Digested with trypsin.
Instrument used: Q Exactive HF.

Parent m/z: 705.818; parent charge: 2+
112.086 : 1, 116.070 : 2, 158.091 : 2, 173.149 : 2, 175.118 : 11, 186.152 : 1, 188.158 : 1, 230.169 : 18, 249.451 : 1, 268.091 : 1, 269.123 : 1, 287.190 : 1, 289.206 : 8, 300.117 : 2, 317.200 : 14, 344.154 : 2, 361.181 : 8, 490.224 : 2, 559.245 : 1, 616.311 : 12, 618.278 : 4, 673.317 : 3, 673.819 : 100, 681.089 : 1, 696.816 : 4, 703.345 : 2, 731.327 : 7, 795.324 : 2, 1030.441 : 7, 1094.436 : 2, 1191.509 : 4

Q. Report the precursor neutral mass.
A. 1409.621 Da = 2 × (m/z − 1.00728).

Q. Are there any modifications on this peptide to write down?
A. Yes, the peptide has a TMT 6/10/11-plex tag on the N-terminus and oxidation on M6.

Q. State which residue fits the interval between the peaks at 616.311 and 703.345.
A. Spacing 87.034 -> serine (S), residue mass 87.032.

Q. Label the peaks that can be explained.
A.
* 175.118 = y1 +R
* 361.181 = y3 +GE
* 490.224 = y4 +E
* 795.324 = y7 +SM[Oxidation]A
* 1094.436 = y10 +PSD
* 317.200 = b1 +[TMT6plex]-S
* 616.311 = b4 +PSD
* 703.345 = b5 +S
* 158.091 = y1-17
* 344.154 = y3-17
* 731.327 = y7-64
* 1030.441 = y10-64
* 289.206 = a1
* 673.819 = precursor-64^2+
* 696.816 = precursor-18^2+
* 300.117 = PSD internal
* 112.086 = imm R-17
* 230.169 = tag ion

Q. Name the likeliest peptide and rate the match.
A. [TMT6plex]-SPSDSM[Oxidation]AEGER
Conf.: 99%

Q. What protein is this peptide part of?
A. A-kinase anchor protein 2 (Akap2, Q5U301, Rattus norvegicus), residues 120 to 130 (not unique: other genes encoding it, 2).

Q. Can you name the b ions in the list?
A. b1, b4 and b5.

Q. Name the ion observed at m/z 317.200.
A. Ion b1 is the peak at m/z 317.200: the first residue (S), charge 1+.